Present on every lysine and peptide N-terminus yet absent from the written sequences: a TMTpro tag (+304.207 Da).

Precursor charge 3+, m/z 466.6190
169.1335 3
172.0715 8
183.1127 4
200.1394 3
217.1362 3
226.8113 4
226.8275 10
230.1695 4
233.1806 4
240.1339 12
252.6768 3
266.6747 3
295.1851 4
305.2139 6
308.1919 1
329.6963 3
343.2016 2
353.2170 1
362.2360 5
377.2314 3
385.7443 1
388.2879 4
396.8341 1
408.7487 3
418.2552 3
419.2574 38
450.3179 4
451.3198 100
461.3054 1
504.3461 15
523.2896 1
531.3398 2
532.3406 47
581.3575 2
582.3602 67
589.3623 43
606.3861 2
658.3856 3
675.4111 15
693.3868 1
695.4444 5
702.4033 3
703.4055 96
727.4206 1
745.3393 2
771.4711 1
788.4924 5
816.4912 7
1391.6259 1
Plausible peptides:
1) GGLGNLMK [99%]
Modified residues: only the fixed ones | Elemental formula: C49[13C]14H110N12[15N]4O16S | Monoisotopic mass: 1396.8358 Da | Bonds covered: 7 of 7 | Residues the ladder does not order: none
Annotation: 172.0715 [int(GN)], 305.2139 [cleaved tag], 362.2360 [b1], 419.2574 [b2], 451.3198 [y1], 504.3461 [a3], 532.3406 [b3], 582.3602 [y2], 589.3623 [b4], 675.4111 [a5], 695.4444 [y3], 703.4055 [b5], 788.4924 [a6], 816.4912 [b6]

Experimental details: The peptides come from proteins digested with trypsin. Instrument for these spectra: Orbitrap Fusion Lumos.